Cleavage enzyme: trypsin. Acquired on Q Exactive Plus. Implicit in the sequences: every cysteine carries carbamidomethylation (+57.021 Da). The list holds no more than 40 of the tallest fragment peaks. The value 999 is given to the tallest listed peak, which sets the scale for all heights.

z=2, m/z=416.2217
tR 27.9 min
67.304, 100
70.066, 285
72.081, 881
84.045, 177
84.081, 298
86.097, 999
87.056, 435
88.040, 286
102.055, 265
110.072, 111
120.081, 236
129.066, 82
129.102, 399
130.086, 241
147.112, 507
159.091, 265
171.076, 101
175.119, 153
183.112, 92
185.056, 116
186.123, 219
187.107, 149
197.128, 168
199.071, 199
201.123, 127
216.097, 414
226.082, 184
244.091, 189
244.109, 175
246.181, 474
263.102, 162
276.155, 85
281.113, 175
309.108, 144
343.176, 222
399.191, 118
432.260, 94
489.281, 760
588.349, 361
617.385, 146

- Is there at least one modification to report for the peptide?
  Negative.

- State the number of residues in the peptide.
  Peptide length = 7 residues.

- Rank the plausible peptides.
  NEVGWVK
Reliability: almost certain

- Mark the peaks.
  immonium V = 72.081, immonium E-H2O = 84.045, immonium K-NH3 = 84.081, a1 = 87.056, immonium E = 102.055, y1-H2O = 129.102, y1-NH3 = 130.086, y1 = 147.112, immonium W = 159.091, a2 = 216.097, b2-H2O = 226.082, b2 = 244.091, int GW = 244.109, y2 = 246.181, int VGW = 343.176, y3 = 432.260, y4 = 489.281, y5 = 588.349

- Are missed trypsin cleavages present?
  No missed cleavages.

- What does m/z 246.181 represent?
  Peak at m/z 246.181, assigned y2: the last 2 residues (VK), charge 1+.

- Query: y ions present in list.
  y1, y2, y3, y4 and y5.

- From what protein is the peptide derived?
  Rhoptry protein 4 (ROP4, Q5Y808), residues 351 to 357 (not unique: other genes encoding it, 1).